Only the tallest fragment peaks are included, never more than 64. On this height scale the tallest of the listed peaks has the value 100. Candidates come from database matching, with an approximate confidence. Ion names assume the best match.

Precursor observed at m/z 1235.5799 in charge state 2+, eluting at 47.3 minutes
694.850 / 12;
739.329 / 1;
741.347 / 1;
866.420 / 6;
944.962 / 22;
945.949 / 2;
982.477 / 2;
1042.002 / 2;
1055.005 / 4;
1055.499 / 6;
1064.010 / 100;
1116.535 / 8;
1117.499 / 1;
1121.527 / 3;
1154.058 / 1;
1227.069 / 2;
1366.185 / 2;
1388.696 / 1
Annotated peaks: 739.329 = y_7, 866.420 = b_15²⁺, 1055.005 = y_19-H2O²⁺, 1055.499 = y_19-NH3²⁺, 1064.010 = y_19²⁺, 1116.535 = b_20²⁺, 1121.527 = y_20²⁺, 1227.069 = prec-NH3²⁺
Candidates:
1. IDDPRAAQITRYESDNIGTDGY [0.60]
Measured neutral mass: 2469.145 Da

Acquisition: Taxon: Hermetia illucens. The sample: material: whole larvae; time: fifth-instar larvae, 24 h after challenge; treatment: untreated control; extract: 8 M urea lysate, ultrafiltration filtrate (peptides). The peptides were analyzed without enzymatic digestion. MS2 spectra: HCD, acquired on Q Exactive HF-X.